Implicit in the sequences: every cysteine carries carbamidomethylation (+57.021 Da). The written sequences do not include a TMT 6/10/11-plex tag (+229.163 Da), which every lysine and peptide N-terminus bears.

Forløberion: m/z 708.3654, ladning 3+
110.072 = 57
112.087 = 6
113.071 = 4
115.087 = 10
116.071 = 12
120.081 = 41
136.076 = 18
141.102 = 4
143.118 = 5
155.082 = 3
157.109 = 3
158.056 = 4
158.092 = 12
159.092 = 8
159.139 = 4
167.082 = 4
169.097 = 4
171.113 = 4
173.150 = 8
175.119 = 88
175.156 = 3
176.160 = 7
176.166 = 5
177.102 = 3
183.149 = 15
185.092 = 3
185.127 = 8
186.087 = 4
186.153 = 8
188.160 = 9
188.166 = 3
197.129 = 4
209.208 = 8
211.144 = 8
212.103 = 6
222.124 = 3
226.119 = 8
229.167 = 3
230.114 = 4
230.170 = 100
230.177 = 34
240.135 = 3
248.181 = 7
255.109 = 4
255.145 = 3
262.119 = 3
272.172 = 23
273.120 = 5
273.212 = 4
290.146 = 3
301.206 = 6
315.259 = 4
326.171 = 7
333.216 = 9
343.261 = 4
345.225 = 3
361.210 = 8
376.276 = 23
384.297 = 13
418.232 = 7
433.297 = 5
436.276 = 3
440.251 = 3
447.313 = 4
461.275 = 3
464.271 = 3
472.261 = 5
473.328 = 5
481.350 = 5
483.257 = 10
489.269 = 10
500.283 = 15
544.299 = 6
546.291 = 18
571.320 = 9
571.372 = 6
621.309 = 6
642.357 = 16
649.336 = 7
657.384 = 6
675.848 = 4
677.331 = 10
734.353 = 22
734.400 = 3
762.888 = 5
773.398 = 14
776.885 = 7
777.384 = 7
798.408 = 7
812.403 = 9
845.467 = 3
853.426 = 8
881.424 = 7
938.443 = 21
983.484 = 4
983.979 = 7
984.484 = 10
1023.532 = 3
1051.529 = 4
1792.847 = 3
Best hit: MGAGMGFGLER[Methyl]MAAPIDR, probability 90%
Mods: methylation on R11; Molecular formula: C88[13C]4H152N25[15N]O25S3; Calculated monoisotopic mass: 2122.0689 Da; Error: +2.6 ppm; Intensity explained: 52%; From protein: Heterogeneous nuclear ribonucleoprotein M (HNRNPM, P52272); Location: 486-503; Protein's organism: Homo sapiens; Observed mass: 2122.074 Da; Order not fixed by the main ion series: P15-I16
Assigned peaks:
y1: 175.119
y2: 290.146
y4: 500.283
y5: 571.320
y6: 642.357
y7: 773.398
y8^2: 472.261
y16^2: 853.426
b1: 361.210
b2: 418.232
b3: 489.269
b4: 546.291
b5: 677.331
b6: 734.353
b7: 881.424
b8: 938.443
b9: 1051.529
b11^2: 675.848
b13^2: 776.885
b14^2: 812.403
y1-18: 157.109
y1-17: 158.092
y2-17: 273.120
y4-17: 483.257
a1: 333.216
a3: 461.275
a5: 649.336
a9: 1023.532
int GAG: 186.087
int AAP: 240.135
int GFG: 262.119
int PID: 326.171
imm. R-17: 112.087
imm. F: 120.081
tag ion: 230.170
b13^2 iso1: 777.384

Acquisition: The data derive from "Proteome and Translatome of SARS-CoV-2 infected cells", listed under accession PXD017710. organism=Homo sapiens. Sample details: run type: fraction series; material: cells; fraction: 7. Digestion of the proteins employed trypsin. Mass spectrometer Q Exactive HF, fragmentation HCD.